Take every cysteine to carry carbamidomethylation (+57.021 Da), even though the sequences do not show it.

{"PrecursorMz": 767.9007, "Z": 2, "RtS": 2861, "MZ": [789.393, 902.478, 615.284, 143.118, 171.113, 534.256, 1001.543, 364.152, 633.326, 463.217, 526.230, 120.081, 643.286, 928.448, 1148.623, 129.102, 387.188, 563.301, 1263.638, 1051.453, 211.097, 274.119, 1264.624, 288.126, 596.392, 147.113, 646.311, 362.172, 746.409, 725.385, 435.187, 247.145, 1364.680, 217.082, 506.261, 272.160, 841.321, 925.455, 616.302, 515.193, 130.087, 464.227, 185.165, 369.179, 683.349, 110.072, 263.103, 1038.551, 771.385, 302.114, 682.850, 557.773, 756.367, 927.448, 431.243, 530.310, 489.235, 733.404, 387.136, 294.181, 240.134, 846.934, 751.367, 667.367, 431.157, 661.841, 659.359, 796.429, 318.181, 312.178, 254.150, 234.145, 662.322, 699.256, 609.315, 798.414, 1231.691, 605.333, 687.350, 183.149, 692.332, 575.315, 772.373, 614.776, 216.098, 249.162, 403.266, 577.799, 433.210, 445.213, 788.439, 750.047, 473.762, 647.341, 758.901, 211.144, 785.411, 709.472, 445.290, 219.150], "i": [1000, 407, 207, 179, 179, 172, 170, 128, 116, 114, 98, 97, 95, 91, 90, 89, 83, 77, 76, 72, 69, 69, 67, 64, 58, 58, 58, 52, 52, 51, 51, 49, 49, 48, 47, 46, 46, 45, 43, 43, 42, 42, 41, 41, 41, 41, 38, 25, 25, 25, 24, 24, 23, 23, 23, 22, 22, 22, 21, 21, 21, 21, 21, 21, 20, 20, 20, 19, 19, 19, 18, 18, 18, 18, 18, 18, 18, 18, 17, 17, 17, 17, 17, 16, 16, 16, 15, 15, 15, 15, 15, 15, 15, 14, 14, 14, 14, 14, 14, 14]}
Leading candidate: AVTDFVIPECQKK
Match confidence: firm, 99%
Chemical formula: C68H111N17O21S
Calculated monoisotopic mass: 1533.7861 Da
Share of listed intensity explained: 66%
Backbone bonds with an ion: 10 of 12
Protein match: Mis18-binding protein 1 (MIS18BP1, Q6P0N0)
Residues: 677-689
Organism: Homo sapiens
Ion assignments:
mz,ion
789.39,y(6)
902.48,y(7)
143.12,a(2)
171.11,b(2)
534.26,b(5)
1001.54,y(8)
364.15,int. TDF
633.33,b(6)
463.22,int. VTDF
120.08,immonium F
643.29,int. PECQK
1148.62,y(9)
129.10,y(1)-H2O
387.19,b(4)
563.30,y(4)
1263.64,y(10)
147.11,y(1)
362.17,int. DFV
746.41,b(7)
247.15,int. FV
1364.68,y(11)
217.08,int. TD
506.26,a(5)
272.16,b(3)
515.19,int. PECQ
130.09,y(1)-NH3
369.18,b(4)-H2O
263.10,int. DF
771.39,y(6)-H2O
682.85,y(11)^2
387.14,int. PEC
254.15,b(3)-H2O
605.33,a(6)
183.15,int. IP-CO
692.33,y(5)
772.37,y(6)-NH3
403.27,y(3)
758.90,precursor-H2O^2
211.14,int. IP
219.15,int. FV-CO

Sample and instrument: Sample organism: Homo sapiens. Digestion enzyme: trypsin. MS2 fragmentation method: HCD.